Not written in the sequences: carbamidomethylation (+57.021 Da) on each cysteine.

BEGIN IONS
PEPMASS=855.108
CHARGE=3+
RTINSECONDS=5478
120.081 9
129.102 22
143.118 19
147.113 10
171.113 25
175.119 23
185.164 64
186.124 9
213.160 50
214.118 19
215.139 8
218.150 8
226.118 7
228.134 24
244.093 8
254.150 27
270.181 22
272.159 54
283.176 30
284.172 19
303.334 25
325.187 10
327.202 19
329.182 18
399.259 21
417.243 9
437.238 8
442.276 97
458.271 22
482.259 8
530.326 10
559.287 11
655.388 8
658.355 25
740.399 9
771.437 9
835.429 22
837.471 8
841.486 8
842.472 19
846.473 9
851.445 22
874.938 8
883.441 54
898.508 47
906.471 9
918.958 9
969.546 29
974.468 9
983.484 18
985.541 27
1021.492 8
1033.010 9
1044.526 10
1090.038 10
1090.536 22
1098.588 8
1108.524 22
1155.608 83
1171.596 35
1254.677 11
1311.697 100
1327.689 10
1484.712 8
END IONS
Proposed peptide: VATLNVEAPGKFEVSDAGTM(ox)LAQAK, probability 99%
Calculated monoisotopic mass: 2562.3000 Da; Matched intensity: 41%; Neutral mass: 2562.302 Da; Order taken from the database: V1-A2, P9-V14, G18-M20, A22-Q23
Peak labels: 120.081: immonium F, 129.102: y_1-H2O+, 143.118: a_2+, 147.113: y_1+, 171.113: b_2+, 218.150: y_2+, 226.118: int(APG), 244.093: int(DAG), 254.150: b_3-H2O+, 272.159: b_3+, 283.176: int(PGK), 327.202: int(LNV), 329.182: y_3-NH3+, 417.243: y_4+, 482.259: b_5-NH3+, 530.326: y_5+, 559.287: int(PGKFE), 658.355: int(PGKFEV), 771.437: y_8-CH4SO+, 835.429: y_8+, 842.472: y_9-CH4SO+, 851.445: y_17-CH4SO++, 874.938: y_17-NH3++, 883.441: y_17++, 906.471: y_9+, 918.958: y_18++, 974.468: y_19-H2O++, 983.484: y_19++, 1021.492: y_10+, 1033.010: y_20++, 1044.526: y_11-CH4SO+, 1090.038: y_21++, 1090.536: y_21++ M+1, 1108.524: y_11+

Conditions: Cleaved with trypsin. What were the spectra measured on? Q Exactive HF.